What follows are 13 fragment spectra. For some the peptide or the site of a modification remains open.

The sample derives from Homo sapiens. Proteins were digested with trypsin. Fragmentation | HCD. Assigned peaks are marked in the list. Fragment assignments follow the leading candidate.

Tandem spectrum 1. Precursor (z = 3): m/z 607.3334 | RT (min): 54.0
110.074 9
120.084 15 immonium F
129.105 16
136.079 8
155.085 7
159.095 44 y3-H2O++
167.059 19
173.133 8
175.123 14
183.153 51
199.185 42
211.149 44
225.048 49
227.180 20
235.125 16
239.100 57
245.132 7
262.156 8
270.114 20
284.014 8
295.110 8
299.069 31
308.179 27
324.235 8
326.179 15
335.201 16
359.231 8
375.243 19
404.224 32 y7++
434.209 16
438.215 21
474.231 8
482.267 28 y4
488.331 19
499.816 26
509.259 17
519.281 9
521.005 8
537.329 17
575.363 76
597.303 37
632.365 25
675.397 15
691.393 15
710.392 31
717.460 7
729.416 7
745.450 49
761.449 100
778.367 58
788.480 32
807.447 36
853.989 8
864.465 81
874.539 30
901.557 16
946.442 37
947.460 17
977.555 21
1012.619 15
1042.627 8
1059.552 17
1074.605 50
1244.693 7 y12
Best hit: ILN[Deamidated]PHGIPLGPLDFSTK, low, 45%; ILNPHGIPLGPLDFSTK picked at isotope +1, very low, 15%

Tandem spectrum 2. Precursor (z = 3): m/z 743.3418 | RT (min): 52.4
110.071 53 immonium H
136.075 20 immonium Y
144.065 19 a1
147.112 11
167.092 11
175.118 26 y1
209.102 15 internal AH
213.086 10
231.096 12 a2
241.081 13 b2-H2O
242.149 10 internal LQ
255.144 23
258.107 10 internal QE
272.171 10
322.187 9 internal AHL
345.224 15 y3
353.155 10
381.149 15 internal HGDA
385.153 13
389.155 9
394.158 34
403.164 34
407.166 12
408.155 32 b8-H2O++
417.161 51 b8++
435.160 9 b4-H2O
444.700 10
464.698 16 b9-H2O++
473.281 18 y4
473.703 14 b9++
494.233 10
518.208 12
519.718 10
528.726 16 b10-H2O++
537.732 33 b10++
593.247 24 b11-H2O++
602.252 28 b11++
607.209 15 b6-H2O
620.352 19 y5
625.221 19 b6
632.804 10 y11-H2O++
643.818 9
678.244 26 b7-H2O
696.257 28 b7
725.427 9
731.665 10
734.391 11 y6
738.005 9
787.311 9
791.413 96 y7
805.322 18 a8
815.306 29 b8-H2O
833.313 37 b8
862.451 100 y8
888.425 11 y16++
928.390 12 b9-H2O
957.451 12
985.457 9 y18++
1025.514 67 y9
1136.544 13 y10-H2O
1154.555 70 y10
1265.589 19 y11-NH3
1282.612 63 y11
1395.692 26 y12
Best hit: [Acetyl]-ESGHGDAHLQEYAGNFQGIR, high, 99%

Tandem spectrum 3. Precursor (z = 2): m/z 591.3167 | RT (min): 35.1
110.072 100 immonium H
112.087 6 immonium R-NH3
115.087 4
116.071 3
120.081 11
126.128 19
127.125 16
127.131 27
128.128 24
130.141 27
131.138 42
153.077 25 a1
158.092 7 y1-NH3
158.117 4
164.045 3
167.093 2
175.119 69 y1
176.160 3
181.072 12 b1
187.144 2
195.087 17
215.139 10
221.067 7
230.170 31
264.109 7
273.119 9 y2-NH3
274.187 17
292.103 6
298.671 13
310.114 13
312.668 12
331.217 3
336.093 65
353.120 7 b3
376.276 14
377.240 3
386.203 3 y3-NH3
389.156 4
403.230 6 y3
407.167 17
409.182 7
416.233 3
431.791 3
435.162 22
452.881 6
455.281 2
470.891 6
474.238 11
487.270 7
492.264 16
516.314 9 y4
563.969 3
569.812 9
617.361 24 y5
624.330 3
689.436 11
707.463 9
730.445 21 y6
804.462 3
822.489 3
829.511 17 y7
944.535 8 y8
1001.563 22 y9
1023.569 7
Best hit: [Carbamyl]-HGDVITIIDR, high, 99%

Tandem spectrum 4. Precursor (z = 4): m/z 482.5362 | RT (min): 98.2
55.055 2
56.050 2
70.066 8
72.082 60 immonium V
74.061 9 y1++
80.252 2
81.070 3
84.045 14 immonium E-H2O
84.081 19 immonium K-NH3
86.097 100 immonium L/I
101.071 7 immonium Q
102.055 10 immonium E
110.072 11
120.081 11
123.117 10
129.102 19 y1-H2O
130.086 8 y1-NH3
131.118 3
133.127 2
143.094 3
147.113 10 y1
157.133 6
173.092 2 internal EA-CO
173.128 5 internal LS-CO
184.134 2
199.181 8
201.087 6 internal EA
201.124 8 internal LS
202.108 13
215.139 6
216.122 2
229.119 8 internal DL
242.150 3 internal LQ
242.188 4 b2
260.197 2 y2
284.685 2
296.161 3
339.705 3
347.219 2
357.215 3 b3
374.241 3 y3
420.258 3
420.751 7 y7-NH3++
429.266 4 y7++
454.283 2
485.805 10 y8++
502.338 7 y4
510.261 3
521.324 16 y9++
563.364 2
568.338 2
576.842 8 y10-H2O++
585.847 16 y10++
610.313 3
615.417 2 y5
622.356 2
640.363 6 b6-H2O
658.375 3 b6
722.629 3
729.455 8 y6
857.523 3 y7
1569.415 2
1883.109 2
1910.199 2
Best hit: IKDLSTVEALQNLKNLK, high, 99%

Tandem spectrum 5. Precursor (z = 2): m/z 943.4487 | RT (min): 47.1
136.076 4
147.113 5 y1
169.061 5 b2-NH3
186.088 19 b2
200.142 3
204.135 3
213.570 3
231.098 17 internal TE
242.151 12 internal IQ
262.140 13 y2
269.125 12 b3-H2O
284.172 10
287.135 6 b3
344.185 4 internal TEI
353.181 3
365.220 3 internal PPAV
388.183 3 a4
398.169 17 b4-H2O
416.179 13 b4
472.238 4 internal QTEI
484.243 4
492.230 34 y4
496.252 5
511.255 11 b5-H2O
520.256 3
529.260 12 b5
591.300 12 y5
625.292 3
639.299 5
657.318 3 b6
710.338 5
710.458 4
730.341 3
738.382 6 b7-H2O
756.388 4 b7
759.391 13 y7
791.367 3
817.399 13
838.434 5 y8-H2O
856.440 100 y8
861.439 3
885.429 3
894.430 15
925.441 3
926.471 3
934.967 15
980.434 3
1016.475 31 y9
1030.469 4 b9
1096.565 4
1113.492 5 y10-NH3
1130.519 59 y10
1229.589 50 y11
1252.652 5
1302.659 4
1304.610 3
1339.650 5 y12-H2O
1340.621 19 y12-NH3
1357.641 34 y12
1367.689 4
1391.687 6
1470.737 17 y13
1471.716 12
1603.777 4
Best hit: GQTEIQVNC[Carbamidomethyl]PPAVTEN[Deamidated]K, high, 99%

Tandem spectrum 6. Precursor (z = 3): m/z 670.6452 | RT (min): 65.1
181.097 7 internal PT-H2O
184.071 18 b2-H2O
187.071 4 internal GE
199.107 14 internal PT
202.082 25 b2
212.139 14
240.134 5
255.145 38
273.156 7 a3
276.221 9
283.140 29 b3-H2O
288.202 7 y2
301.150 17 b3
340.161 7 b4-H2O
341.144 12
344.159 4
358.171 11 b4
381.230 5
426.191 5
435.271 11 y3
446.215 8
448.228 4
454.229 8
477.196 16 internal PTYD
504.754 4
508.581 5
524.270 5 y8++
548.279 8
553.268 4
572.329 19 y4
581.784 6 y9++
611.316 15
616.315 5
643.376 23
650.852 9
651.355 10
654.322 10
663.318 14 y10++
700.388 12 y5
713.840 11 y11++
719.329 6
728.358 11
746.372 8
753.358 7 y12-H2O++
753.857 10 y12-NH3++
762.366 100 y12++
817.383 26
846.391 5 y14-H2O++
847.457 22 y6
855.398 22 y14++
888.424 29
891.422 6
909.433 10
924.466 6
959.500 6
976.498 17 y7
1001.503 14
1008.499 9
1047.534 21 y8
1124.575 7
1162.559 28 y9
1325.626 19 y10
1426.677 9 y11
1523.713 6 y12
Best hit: [Carbamyl]-GTVGEPTYDAEFQHFLR, high, 99%

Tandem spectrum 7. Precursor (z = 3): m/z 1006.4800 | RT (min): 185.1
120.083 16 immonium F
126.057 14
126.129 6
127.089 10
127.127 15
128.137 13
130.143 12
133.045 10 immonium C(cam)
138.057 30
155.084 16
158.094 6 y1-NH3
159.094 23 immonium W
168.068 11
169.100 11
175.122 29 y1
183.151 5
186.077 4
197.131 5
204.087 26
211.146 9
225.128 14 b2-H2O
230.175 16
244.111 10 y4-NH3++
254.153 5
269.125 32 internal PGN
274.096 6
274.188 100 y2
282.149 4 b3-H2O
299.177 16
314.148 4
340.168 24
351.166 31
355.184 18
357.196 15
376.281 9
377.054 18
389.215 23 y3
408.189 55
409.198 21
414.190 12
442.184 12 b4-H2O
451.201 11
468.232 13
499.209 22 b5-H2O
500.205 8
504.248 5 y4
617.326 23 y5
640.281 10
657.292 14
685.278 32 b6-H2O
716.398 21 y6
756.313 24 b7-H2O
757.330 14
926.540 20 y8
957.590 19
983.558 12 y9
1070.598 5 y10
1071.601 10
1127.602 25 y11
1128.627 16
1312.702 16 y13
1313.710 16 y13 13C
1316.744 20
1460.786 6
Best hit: Q[Deamidated]LGC[Carbamidomethyl]GWAMSAPGNARFGQGSGPIVLDDVR, low, 40%; QLGC[Carbamidomethyl]GWAMSAPGNARFGQGSGPIVLDDVR picked at isotope +1, very low, 25%; QLGC[Carbamidomethyl]GWAMSAPGN[Deamidated]ARFGQGSGPIVLDDVR, very low, 20%; QLGC[Carbamidomethyl]GWAMSAPGNARFGQ[Deamidated]GSGPIVLDDVR, very low, 5%

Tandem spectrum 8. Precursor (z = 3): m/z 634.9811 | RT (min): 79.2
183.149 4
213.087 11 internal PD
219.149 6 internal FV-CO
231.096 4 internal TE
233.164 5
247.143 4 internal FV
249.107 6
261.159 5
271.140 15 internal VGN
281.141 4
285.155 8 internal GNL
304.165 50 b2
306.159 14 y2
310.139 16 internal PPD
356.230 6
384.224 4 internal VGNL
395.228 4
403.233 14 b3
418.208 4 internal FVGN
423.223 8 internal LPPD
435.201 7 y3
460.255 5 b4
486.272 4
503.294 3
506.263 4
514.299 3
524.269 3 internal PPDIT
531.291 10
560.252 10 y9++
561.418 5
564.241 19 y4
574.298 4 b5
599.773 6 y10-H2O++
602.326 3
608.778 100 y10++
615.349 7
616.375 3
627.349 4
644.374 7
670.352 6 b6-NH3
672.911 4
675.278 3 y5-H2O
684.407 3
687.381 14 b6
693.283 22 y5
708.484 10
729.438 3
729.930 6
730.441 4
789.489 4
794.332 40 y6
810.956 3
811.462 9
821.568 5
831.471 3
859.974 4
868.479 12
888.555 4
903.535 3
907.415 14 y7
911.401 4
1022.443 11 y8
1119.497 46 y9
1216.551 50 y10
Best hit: [Carbamyl]-LFVGNLPPDITEEEMR, high, 99%

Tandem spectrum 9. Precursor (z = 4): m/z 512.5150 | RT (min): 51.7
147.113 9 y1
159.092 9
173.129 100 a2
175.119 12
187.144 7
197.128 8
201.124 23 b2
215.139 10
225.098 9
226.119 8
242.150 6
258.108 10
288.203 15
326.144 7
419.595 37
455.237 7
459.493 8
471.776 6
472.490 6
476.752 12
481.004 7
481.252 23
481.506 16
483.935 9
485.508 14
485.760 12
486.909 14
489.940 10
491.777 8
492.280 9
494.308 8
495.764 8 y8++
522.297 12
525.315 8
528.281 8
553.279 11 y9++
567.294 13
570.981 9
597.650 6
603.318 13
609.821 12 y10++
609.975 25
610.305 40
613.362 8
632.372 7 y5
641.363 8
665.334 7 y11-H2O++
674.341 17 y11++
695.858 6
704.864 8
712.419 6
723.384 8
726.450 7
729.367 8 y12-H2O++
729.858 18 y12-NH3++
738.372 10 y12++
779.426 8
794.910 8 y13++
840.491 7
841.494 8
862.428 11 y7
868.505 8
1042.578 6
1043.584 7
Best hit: SIQEIQELDKDDESLRK picked at isotope +1, fairly high, 90%

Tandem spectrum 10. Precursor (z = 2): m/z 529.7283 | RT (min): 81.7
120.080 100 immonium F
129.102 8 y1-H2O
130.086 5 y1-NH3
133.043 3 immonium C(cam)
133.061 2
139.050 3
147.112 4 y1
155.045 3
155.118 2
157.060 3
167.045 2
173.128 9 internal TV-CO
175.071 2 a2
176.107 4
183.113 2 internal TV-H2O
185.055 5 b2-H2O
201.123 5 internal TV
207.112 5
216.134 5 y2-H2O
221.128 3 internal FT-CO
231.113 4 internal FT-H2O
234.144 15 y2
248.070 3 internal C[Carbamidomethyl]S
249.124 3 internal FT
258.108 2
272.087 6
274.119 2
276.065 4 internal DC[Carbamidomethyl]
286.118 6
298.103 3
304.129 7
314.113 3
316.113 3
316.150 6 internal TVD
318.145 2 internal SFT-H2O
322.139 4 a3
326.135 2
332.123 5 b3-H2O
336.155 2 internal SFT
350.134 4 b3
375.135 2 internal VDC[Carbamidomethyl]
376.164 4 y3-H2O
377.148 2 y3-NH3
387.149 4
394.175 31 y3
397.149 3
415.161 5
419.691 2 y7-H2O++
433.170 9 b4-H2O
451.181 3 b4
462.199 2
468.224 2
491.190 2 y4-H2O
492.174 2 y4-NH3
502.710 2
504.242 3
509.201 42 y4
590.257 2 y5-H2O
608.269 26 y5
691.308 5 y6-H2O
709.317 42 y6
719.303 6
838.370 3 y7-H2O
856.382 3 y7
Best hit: N[Deamidated]SFTVDC[Carbamidomethyl]SK, high, 99%

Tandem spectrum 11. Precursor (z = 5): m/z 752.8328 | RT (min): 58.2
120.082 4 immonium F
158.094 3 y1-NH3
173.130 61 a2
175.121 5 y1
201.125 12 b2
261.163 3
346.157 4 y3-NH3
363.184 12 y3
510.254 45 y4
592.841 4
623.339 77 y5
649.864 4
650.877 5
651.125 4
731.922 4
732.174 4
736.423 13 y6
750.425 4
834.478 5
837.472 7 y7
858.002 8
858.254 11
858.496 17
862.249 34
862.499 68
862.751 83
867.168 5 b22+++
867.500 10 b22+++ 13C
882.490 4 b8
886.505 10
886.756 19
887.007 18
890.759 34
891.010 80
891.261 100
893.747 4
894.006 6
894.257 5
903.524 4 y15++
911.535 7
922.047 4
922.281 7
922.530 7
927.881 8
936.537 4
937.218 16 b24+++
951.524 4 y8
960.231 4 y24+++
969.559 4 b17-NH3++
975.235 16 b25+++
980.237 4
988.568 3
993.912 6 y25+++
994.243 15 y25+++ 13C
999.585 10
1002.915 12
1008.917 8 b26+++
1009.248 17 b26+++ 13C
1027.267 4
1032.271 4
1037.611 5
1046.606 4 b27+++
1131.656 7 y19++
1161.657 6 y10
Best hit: SLNPNRVTFKANRPFLVFIREVPLNTIIFMGR, fairly high, 90%

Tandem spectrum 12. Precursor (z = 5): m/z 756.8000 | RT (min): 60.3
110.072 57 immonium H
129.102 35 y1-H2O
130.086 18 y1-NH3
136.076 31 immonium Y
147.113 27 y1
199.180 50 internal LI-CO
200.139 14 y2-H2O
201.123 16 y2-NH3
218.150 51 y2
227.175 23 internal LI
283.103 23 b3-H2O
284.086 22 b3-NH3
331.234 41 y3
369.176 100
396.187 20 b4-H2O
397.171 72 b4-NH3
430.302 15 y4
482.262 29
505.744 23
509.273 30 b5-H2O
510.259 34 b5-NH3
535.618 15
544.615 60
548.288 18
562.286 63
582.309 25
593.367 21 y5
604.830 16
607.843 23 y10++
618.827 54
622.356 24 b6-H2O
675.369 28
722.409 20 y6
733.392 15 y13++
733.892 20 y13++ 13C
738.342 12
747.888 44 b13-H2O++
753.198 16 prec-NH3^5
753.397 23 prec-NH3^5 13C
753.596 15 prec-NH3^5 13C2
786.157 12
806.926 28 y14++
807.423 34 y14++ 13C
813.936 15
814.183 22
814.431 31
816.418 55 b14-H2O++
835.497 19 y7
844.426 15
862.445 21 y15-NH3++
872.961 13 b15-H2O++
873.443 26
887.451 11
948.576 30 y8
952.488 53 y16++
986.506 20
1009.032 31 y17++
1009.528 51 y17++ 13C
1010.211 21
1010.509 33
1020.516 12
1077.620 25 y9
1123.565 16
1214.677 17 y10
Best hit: QGDLIIINSSRWEHLIYQFGGHHELIEYVIAK picked at isotope +1, fairly high, 85%

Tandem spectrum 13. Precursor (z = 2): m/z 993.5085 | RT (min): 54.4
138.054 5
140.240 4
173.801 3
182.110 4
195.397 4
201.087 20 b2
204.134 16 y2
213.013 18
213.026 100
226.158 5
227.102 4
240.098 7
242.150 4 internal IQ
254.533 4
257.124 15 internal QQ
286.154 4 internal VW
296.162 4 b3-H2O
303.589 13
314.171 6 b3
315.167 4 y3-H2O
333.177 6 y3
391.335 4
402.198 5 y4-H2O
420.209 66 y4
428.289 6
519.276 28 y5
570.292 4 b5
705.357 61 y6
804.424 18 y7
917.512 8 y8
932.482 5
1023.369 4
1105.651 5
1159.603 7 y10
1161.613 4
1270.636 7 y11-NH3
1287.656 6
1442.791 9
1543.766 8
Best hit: EAIQQQQNQLVWVSEGK picked at isotope +1, fairly high, 90%